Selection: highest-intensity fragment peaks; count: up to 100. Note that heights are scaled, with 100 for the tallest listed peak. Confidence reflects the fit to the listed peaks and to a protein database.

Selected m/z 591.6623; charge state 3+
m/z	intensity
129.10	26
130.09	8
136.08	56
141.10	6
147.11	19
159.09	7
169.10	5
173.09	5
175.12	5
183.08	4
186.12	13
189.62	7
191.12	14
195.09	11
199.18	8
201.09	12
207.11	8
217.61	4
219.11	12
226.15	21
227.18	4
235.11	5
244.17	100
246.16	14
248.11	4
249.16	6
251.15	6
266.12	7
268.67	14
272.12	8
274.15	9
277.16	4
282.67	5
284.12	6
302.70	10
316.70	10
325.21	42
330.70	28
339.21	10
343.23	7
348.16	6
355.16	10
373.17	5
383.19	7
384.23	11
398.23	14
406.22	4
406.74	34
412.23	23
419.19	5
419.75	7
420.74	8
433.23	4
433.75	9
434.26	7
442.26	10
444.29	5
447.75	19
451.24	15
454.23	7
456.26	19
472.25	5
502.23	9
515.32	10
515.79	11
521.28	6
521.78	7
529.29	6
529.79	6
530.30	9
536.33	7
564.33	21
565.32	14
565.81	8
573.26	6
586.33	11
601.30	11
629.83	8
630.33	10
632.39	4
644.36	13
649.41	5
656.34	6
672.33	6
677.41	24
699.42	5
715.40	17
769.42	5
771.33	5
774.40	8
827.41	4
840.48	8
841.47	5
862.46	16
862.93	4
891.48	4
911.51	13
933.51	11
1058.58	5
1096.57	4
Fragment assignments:
147.11 → y1 +K
244.17 → y2 +P
343.23 → y3 +V
444.29 → y4 +T
515.32 → y5 +A
644.36 → y6 +E
715.40 → y7 +A
862.46 → y8 +F
933.51 → y9 +A
1096.57 → y10 +Y
195.09 → b2 +HG
451.24 → b4 +AK[Carbamidomethyl]
564.33 → b5 +L
282.67 → b5²⁺
677.41 → b6 +L
339.21 → b6²⁺
840.48 → b7 +Y
420.74 → b7²⁺
911.51 → b8 +A
456.26 → b8²⁺
1058.58 → b9 +F
529.79 → b9²⁺
629.83 → b11²⁺ +AE
129.10 → y1-H2O
130.09 → y1-NH3
226.15 → y2-H2O
249.16 → y5-H2O²⁺
248.11 → b3-H2O
433.23 → b4-H2O
217.61 → b4-NH3²⁺
274.15 → b5-NH3²⁺
330.70 → b6-NH3²⁺
412.23 → b7-NH3²⁺
447.75 → b8-NH3²⁺
521.28 → b9-NH3²⁺
536.33 → a5
649.41 → a6
173.09 → int. AT
183.08 → int. AE-H2O
191.12 → int. AF-CO
199.18 → int. LL-CO
201.09 → int. AE
207.11 → int. YA-CO
219.11 → int. AF
227.18 → int. LL
235.11 → int. YA
272.12 → int. AEA
277.16 → int. LY
348.16 → int. FAE
373.17 → int. AEAT
136.08 → Imm-Y
521.78 → b9-NH3²⁺ iso1
630.33 → b11²⁺ iso1
Call: HGAK[Carbamidomethyl]LLYAFAEATVPK [tentative, 50%]; [Carbamidomethyl]-HGAKLLYAFAEATVPK [doubtful, 15%]; H[Carbamidomethyl]GAKLLYAFAEATVPK [doubtful, 10%]
The site of the modification is ambiguous.

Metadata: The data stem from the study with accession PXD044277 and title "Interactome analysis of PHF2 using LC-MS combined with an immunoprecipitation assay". Sample origin: Homo sapiens. The peptides result from digestion with trypsin. These are HCD spectra acquired on Q Exactive.